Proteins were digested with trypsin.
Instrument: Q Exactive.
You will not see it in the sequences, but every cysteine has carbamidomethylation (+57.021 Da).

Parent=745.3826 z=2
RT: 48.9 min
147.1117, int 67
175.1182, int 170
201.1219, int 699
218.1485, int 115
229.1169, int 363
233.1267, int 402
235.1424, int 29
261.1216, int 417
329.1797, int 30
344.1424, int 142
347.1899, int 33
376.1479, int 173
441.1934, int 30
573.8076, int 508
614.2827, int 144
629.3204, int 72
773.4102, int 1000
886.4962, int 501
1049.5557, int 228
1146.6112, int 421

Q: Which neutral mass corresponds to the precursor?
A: Applying (m/z − 1.00728) × 2 yields 1488.751 Da.

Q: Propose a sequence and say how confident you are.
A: DLDPYIGQQIEAK [99%]

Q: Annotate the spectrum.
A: y1 = 147.1117, a2 = 201.1219, y2 = 218.1485, b2 = 229.1169, int PY-CO = 233.1267, int PY = 261.1216, y3-H2O = 329.1797, b3 = 344.1424, y3 = 347.1899, int DPY = 376.1479, b4 = 441.1934, y10^2+ = 573.8076, y7 = 773.4102, y8 = 886.4962, y9 = 1049.5557, y10 = 1146.6112

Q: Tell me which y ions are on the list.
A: y1, y2, y3, y7, y8, y9 and y10.